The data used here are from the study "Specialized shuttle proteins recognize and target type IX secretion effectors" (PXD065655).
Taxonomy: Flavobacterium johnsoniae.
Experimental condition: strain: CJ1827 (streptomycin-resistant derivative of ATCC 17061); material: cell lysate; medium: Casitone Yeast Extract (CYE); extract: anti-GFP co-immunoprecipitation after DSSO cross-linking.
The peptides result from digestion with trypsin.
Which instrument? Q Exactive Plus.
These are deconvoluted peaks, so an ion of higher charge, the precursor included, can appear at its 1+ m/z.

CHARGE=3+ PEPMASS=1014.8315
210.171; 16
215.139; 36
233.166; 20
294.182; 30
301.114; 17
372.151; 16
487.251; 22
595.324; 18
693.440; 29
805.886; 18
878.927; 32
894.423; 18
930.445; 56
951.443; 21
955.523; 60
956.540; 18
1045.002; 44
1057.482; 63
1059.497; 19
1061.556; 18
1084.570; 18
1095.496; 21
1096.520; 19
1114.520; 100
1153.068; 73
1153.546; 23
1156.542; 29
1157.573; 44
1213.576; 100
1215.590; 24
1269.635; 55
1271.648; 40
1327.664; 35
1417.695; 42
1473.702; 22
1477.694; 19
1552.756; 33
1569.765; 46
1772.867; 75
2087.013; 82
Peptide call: RPLLNVFDEENNQFLVYND[Carbamidomethyl]EELFK (10%); alternatively RPLLNVFDEENNQFLVYNDE[Carbamidomethyl]ELFK (10%); alternatively RPLLNVFDEENNQFLVYNDEE[Carbamidomethyl]LFK (10%)
The fragments leave the site open.
Fragment ions (best match): 294.182 -> y2, 693.440 -> b6, 930.445 -> y22+++, 951.443 -> y7, 955.523 -> b8, 1084.570 -> b9, 1114.520 -> y8, 1213.576 -> y9, 1327.664 -> b11, 1552.756 -> b13-NH3, 1569.765 -> b13